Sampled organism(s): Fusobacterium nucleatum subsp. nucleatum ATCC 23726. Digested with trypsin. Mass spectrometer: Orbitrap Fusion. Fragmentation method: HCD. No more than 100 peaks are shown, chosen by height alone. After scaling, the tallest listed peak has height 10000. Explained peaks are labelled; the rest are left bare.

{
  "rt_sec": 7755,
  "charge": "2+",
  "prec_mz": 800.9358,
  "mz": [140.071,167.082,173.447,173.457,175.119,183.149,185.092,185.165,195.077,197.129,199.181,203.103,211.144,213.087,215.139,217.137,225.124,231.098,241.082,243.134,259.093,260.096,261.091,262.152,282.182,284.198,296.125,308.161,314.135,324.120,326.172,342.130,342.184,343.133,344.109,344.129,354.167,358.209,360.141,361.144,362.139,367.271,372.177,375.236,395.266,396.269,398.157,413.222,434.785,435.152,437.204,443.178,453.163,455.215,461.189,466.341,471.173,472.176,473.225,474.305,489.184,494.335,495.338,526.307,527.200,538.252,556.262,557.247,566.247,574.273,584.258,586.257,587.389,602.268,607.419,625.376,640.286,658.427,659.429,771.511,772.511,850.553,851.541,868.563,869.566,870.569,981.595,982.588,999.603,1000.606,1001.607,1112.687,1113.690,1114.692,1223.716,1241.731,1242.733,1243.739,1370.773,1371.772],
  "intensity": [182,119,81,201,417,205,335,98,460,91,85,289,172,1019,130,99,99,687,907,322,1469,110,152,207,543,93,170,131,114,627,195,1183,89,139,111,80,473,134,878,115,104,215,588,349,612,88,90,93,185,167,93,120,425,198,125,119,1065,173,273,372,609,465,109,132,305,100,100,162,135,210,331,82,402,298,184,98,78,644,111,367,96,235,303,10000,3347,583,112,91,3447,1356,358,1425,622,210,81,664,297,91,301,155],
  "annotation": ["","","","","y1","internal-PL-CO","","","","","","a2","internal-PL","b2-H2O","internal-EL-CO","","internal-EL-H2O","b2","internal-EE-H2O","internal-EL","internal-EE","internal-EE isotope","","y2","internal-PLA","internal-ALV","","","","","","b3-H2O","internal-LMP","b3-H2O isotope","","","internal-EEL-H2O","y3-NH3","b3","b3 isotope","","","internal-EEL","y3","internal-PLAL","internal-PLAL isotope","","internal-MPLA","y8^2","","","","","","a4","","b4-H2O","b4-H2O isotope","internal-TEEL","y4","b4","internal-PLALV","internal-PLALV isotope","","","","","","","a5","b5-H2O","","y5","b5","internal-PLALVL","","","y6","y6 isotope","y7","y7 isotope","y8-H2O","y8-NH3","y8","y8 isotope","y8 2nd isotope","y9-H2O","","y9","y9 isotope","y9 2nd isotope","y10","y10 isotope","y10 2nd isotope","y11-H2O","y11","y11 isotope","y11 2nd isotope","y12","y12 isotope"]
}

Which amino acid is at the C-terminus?
Arginine, R.

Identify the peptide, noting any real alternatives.
ETEELMPLALVLSR [confident]